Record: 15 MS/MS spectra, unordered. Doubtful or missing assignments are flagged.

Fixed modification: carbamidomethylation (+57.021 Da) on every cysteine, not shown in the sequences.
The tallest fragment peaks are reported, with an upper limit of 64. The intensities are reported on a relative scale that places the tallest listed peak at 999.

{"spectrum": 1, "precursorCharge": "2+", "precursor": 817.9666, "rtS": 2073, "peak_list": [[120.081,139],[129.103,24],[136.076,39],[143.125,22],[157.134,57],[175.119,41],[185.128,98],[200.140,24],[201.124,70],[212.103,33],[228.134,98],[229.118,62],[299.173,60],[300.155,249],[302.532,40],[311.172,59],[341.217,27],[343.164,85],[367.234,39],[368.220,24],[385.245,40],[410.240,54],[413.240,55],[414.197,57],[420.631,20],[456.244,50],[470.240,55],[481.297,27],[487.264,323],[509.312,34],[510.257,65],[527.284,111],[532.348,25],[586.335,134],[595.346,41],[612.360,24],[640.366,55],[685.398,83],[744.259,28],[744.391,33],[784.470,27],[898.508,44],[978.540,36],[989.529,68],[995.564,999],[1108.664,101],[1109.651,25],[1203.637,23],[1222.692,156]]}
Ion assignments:
175.119 y1
487.264 y5
586.335 y6
685.398 y7
784.470 y8
898.508 y9
995.564 y10
1222.692 y12
185.128 b2
300.155 b3
413.240 b4
527.284 b5
640.366 b6
470.240 y5-NH3
978.540 y10-NH3
510.257 b5-NH3
157.134 a2
385.245 a4
200.140 internal IN-CO
201.124 internal LD-CO
212.103 internal PN
228.134 internal IN
229.118 internal LD
311.172 internal PNV
341.217 internal INL
343.164 internal DIN
410.240 internal PNVV
456.244 internal LDIN
509.312 internal PNVVV
Interpretation: ALDINLPNVVVPSAGR - very high, 99%
PTMs: none
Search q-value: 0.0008
Protein: 40S ribosomal protein S17, putative (BN1205_040350, A0A0F7UNF9)
Taxon: Toxoplasma gondii

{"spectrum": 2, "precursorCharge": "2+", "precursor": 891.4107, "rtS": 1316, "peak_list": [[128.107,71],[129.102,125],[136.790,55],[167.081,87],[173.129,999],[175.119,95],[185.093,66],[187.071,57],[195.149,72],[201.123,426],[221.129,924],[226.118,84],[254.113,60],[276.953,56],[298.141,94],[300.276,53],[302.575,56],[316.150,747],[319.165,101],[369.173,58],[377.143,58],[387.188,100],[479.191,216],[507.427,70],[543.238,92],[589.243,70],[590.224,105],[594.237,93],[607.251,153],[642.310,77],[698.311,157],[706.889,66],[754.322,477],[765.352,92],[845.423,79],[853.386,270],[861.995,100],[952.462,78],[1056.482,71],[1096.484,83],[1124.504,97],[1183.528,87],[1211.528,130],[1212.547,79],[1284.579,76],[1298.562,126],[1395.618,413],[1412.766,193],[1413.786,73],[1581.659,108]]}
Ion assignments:
319.165 y3
479.191 y4
607.251 y5
754.322 y6
853.386 y7
952.462 y8
1124.504 y10
1211.528 y11
1298.562 y12
1395.618 y13
698.311 y13 2+
1581.659 y15
201.123 b2
316.150 b3
387.188 b4
129.102 y1-H2O
589.243 y5-H2O
590.224 y5-NH3
298.141 b3-H2O
369.173 b4-H2O
173.129 a2
167.081 internal PS-H2O
185.093 internal PS
187.071 internal DA
543.238 internal PSSGS(fo)V
Interpretation: TVDAPSSGS(fo)VVFQCGDK - high, 85%
PTMs: formylation on S9
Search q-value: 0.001
Protein: SRS34A (BN1205_018330, A0A0F7V1Z5)
Taxon: Toxoplasma gondii

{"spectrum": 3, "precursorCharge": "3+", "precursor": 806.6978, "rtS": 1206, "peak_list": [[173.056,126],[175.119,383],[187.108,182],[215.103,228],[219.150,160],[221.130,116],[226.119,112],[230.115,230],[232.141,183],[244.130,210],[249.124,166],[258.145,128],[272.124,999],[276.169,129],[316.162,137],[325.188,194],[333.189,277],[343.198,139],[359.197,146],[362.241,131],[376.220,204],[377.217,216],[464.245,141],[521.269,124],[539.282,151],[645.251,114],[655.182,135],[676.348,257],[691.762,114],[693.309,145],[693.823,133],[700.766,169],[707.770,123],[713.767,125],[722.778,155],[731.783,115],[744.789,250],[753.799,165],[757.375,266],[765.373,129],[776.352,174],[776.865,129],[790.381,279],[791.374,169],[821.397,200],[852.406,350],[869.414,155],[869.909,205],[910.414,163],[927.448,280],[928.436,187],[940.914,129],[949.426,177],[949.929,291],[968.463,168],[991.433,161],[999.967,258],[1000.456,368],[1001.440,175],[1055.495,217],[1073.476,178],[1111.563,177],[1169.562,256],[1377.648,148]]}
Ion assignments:
376.220 y3
539.282 y4
676.348 y5
790.381 y6
927.448 y7
1111.563 y9
1377.648 y11
869.909 y14 2+
949.929 y15 2+
1000.456 y16 2+
173.056 b2
272.124 b3
258.145 y2-NH3
359.197 y3-NH3
521.269 y4-H2O
910.414 y7-NH3
940.914 y15-H2O 2+
991.433 y16-H2O 2+
645.251 b11-H2O 2+
244.130 a3
Interpretation: GDVFTCS(fo)VM(ox)HEALHNHYTQK - moderate, 80%; else GDVFT(fo)CSVM(ox)HEALHNHYTQK - very low, 5%

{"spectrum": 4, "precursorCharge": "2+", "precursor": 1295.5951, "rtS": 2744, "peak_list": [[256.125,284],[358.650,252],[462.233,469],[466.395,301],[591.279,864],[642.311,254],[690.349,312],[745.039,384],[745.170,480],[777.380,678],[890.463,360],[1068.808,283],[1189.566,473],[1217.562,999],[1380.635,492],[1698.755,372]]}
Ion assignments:
462.233 y3
591.279 y4
690.349 y5
777.380 y6
890.463 y7
1217.562 y10
1380.635 y11
1698.755 y14
256.125 b3-H2O
Interpretation: SVSLTCMINGFYPS(fo)DISVEWEK - very low, 35%

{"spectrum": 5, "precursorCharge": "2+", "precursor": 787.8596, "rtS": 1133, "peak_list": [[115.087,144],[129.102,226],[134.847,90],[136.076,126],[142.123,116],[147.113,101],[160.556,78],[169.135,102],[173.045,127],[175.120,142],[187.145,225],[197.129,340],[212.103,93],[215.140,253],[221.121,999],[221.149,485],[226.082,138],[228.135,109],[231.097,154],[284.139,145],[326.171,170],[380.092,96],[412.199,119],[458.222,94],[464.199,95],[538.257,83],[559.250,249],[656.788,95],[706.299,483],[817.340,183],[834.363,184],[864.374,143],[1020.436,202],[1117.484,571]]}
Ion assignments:
147.113 y1
464.199 y4
706.299 y7
834.363 y8
1020.436 y9
1117.484 y10
559.250 y10 2+
215.140 b2
458.222 b4
129.102 y1-H2O
817.340 y8-NH3
197.129 b2-H2O
326.171 b3-H2O
538.257 b5-NH3
187.145 a2
212.103 internal NP
231.097 internal TE
284.139 internal PW
412.199 internal PWQ
Interpretation: LTENPWQGNASS(fo)DK - low, 45%; else LTENPWQGNAS(fo)SDK - low, 45%

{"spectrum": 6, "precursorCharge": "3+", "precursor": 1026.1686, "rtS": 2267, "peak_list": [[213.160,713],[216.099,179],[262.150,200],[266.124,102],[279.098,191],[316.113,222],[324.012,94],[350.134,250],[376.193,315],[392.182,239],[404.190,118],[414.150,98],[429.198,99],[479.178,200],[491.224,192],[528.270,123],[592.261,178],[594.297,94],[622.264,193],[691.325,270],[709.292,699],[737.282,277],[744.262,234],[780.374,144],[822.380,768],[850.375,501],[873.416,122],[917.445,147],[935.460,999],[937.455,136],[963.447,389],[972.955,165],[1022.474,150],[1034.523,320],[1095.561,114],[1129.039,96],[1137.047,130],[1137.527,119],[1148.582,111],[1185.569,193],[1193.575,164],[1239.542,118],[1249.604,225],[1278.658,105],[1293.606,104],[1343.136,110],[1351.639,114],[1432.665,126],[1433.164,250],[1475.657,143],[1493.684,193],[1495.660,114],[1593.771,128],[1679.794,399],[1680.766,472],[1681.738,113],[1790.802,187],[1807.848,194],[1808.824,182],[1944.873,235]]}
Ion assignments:
262.150 y2
376.193 y3
491.224 y4
622.264 y5
709.292 y6
822.380 y7
935.460 y8
1034.523 y9
1148.582 y10
1249.604 y11
1493.684 y13
1679.794 y15
1807.848 y16
1944.873 y17
972.955 y17 2+
1137.047 y20 2+
1193.575 y21 2+
1293.606 y23 2+
1432.665 y25 2+
213.160 b2
691.325 b6
917.445 y8-H2O
1475.657 y13-H2O
1790.802 y16-NH3
216.099 internal SQ
266.124 internal HQ
279.098 internal YD
316.113 internal DAE
350.134 internal YDA
392.182 internal LYD
429.198 internal DAEI
479.178 internal YDAE
1433.164 y25 2+ isotope
Interpretation: VLYDAEISQIHQSVT(fo)DTNVILSMDNSR - moderate, 75%; else VLYDAEISQIHQSVTDT(fo)NVILSMDNSR - very low, 10%
Protein: Keratin, type II cytoskeletal 2 epidermal (KRT2, P35908)
Taxon: Homo sapiens

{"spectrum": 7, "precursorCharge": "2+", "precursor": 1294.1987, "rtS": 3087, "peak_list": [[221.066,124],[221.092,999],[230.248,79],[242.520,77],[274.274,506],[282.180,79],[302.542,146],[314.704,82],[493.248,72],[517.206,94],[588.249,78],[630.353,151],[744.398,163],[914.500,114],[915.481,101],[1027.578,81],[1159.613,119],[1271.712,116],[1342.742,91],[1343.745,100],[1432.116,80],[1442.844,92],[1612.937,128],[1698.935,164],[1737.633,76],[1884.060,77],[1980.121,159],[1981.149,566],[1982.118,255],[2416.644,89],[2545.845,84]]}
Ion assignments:
630.353 y6
744.398 y7
914.500 y9
1027.578 y10
1271.712 y12
1342.742 y13
1698.935 y17
1980.121 y20
517.206 b6-H2O
588.249 b7-H2O
282.180 internal PAL
1343.745 y13 isotope
Interpretation: SGTSMAAPALSGIVALMLAVNPGLSTR with an M+2 precursor - high, 90%
PTMs: none
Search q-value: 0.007
Protein: subtilisin (BN1205_045170, V4YYL6)
Taxon: Toxoplasma gondii

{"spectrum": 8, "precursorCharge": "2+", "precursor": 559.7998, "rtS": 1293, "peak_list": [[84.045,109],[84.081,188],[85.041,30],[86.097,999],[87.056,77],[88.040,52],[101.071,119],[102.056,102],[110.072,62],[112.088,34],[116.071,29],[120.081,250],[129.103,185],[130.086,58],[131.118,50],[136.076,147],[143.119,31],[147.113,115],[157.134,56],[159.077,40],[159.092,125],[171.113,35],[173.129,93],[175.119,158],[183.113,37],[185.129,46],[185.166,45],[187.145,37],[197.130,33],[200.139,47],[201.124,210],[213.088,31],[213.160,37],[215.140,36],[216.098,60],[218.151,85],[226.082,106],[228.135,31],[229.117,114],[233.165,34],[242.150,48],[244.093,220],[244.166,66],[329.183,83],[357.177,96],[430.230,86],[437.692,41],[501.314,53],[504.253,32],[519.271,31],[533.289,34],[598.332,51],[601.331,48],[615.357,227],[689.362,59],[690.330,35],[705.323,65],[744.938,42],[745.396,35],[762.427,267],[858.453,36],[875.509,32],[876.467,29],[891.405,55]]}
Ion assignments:
147.113 y1
244.166 y2
501.314 y4
615.357 y5
762.427 y6
875.509 y7
244.093 b2
357.177 b3
129.103 y1-H2O
130.086 y1-NH3
598.332 y5-NH3
745.396 y6-NH3
226.082 b2-H2O
102.056 a1
216.098 a2
329.183 a3
200.139 internal NL-CO
228.135 internal NL
519.271 internal FNTR
84.081 K-NH3 immonium
86.097 L/I immonium
87.056 N immonium
112.088 R-NH3 immonium
120.081 F immonium
Interpretation: (fo)-TNLFNTRPK - moderate, 75%; else T(fo)NLFNTRPK - very low, 15%
Protein: 40S ribosomal protein S29, putative (BN1205_102430, A0A0F7UYM7)
Taxon: Toxoplasma gondii

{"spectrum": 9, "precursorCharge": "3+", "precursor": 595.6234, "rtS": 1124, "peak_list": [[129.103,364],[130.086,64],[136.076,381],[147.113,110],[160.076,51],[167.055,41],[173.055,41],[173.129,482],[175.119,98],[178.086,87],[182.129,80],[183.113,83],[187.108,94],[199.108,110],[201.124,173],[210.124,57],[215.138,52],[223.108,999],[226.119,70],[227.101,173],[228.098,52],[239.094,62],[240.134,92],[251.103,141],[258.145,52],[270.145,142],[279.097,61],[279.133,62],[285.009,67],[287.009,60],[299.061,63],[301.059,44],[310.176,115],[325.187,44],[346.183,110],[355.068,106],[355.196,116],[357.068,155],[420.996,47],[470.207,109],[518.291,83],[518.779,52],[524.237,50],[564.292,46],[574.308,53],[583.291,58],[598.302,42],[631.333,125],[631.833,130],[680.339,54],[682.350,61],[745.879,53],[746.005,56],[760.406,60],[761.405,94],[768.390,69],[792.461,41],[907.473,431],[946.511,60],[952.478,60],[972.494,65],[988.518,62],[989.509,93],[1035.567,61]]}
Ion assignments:
147.113 y1
310.176 y2
470.207 y3
583.291 y4
907.473 y7
1035.567 y8
518.291 y8 2+
631.333 y10 2+
251.103 b2
129.103 y1-H2O
130.086 y1-NH3
223.108 a2
325.187 internal PQV
355.196 internal PEK
598.302 internal PQVLC
136.076 Y immonium
631.833 y10 2+ isotope
Interpretation: SYDGTPEKPQVLCYK - very high, 99%
PTMs: only the fixed ones
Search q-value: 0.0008
Protein: SRS34A (BN1205_018330, A0A0F7V1Z5)
Taxon: Toxoplasma gondii

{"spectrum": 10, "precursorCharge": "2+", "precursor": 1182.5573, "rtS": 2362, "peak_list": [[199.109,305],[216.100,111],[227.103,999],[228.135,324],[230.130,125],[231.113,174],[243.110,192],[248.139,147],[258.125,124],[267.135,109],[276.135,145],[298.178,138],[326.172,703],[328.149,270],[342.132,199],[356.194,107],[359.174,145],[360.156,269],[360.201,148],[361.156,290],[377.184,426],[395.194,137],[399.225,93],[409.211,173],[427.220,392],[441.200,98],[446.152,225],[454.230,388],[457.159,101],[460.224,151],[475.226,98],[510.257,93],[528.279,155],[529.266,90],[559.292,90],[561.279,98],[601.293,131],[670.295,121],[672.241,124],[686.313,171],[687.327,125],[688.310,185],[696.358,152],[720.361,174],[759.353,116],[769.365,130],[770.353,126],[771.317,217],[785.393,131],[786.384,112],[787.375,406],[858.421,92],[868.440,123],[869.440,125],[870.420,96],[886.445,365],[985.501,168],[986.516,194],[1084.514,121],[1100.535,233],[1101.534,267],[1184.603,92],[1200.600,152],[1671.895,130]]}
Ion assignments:
267.135 y2
395.194 y3
720.361 y6
199.109 b2
328.149 b3
427.220 b4
528.279 b5
688.310 b6
787.375 b7
886.445 b8
985.501 b9
1100.535 b10
377.184 y3-H2O
409.211 b4-H2O
510.257 b5-H2O
670.295 b6-H2O
769.365 b7-H2O
868.440 b8-H2O
399.225 a4
326.172 internal PEV
342.132 internal DPE
359.174 internal CVV
361.156 internal VTC
441.200 internal DPEV
446.152 internal SQDD
454.230 internal PEVQ
457.159 internal DDPE
460.224 internal VTCV
869.440 b8-H2O isotope
1101.534 b10 isotope
Interpretation: TPEVTCVVVDVSQDDPEVQFT - high, 90%
PTMs: only the fixed ones
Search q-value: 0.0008

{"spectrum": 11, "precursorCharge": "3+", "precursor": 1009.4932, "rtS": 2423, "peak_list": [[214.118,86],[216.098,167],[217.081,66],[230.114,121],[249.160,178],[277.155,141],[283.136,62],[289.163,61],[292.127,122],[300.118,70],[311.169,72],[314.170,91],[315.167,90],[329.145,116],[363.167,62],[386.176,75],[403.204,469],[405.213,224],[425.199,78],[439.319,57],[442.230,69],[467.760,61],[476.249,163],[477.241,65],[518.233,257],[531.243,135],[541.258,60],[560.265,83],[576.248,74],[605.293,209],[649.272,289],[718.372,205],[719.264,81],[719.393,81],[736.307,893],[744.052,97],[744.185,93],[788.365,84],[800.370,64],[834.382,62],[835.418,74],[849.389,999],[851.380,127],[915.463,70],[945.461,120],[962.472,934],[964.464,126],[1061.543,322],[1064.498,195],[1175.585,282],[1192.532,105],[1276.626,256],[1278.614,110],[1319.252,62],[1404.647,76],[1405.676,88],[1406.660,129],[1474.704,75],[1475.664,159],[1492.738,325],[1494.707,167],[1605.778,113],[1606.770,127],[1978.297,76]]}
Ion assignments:
289.163 y2
403.204 y3
518.233 y4
649.272 y5
736.307 y6
849.389 y7
425.199 y7 2+
962.472 y8
1061.543 y9
1175.585 y10
1276.626 y11
1405.676 y12
1605.778 y14
277.155 b2
405.213 b3
476.249 b4
605.293 b5
718.372 b6
1064.498 b9
386.176 y3-NH3
1474.704 y13-H2O
1475.664 y13-NH3
915.463 b8-H2O
1404.647 b12-NH3
249.160 a2
214.118 internal NV
216.098 internal SQ
217.081 internal SE
230.114 internal QT
292.127 internal YQ
314.170 internal AEL
315.167 internal TNV
329.145 internal QAE
363.167 internal YQA
442.230 internal QAEL
1606.770 y14 isotope
Interpretation: LYQAELSQMQTQISETNVILSMDNNR - very high, 99%
PTMs: none
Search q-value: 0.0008
Protein: Keratin, type II cytoskeletal 1 (KRT1, P04264)
Taxon: Homo sapiens

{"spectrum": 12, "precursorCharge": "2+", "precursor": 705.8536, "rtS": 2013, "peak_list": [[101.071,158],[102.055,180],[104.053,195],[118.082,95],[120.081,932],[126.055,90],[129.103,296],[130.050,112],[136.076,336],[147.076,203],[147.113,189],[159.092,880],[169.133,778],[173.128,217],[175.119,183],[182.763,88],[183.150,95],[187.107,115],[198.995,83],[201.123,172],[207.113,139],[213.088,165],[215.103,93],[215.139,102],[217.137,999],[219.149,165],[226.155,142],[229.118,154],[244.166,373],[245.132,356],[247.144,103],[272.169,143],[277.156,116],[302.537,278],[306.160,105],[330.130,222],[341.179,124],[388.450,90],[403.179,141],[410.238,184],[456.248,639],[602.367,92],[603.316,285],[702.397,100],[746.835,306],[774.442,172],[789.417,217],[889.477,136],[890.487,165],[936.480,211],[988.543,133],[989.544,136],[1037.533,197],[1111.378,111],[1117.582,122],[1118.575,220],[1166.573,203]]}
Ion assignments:
147.113 y1
244.166 y2
456.248 y4
603.316 y5
789.417 y7
936.480 y8
1037.533 y9
1166.573 y10
245.132 b2
129.103 y1-H2O
226.155 y2-H2O
341.179 y3-H2O
217.137 a2
102.055 E immonium
104.053 M immonium
120.081 F immonium
Interpretation: IMETFSVFPS(fo)PK - high, 90%
PTMs: formylation on S10
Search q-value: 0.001
Protein: Tubulin beta chain (P10878)
Taxon: Toxoplasma gondii

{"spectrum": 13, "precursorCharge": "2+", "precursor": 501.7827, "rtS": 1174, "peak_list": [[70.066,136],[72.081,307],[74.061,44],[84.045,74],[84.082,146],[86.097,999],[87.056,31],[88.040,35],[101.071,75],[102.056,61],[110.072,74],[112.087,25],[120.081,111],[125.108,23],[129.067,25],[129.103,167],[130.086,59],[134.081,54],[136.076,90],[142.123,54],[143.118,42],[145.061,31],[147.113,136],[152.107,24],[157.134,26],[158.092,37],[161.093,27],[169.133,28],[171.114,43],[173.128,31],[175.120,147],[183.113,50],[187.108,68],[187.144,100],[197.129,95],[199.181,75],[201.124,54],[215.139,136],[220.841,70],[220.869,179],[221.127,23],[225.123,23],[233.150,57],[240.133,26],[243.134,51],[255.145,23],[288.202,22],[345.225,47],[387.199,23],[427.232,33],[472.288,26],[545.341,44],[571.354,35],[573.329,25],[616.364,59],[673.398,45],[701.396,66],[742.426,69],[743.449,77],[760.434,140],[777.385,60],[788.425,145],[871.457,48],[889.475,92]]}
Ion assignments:
175.120 y1
288.202 y2
345.225 y3
545.341 y5
673.398 y7
760.434 y8
889.475 y9
243.134 b2
158.092 y1-NH3
742.426 y8-H2O
871.457 y9-H2O
225.123 b2-H2O
215.139 a2
86.097 L/I immonium
112.087 R-NH3 immonium
Interpretation: LT(fo)SGASLGLR - low, 50%; else LTS(fo)GASLGLR - very low, 30%

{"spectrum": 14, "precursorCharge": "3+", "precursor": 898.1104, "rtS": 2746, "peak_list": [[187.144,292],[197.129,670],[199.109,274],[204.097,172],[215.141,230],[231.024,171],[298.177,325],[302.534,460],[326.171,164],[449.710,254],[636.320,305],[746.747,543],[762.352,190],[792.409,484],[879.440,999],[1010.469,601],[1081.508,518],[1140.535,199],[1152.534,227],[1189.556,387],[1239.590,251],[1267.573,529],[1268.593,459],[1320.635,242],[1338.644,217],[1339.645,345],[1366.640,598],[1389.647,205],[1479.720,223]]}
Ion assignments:
636.320 y5
792.409 y7
879.440 y8
1010.469 y9
1081.508 y10
1152.534 y11
1267.573 y12
1366.640 y13
1479.720 y14
1140.535 y21 2+
1239.590 y23 2+
215.141 b2
197.129 b2-H2O
298.177 b3-H2O
187.144 a2
199.109 internal TP
Interpretation: LTTPTYGDLNHLVS(fo)AAMSGVTCSLR - low, 40%

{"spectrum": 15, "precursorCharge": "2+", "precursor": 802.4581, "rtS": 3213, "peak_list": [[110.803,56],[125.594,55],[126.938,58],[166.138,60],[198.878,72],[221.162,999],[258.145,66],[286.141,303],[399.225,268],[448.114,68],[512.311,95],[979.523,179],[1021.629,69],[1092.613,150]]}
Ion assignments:
979.523 y8
1092.613 y9
286.141 b3
399.225 b4
512.311 b5
258.145 a3
Interpretation: (fo)-SGLLLLSDFTQILR - very low, 30%; else S(fo)GLLLLSDFTQILR - very low, 10%

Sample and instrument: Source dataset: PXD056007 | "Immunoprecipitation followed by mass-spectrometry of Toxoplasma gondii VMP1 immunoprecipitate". The biological material was derived from Toxoplasma gondii RH. The study identifies interaction partners of the Toxoplasma gondii protein VMP1. Anti-HA immunoprecipitates from parasites expressing auxin-degradable, HA-tagged VMP1 (not treated with auxin) were compared with immunoprecipitates from the untagged parental line, in three experiments each. Sample conditions: strain: RH TIR1; material: tachyzoites grown in human foreskin fibroblasts; genotype: VMP1 auxin-inducible degron, HA-tagged; treatment: no auxin (IAA); time: 48 h post-infection; extract: anti-HA immunoprecipitate. Peptides were produced with trypsin as the protease. Run on Q Exactive HF, fragmented with HCD.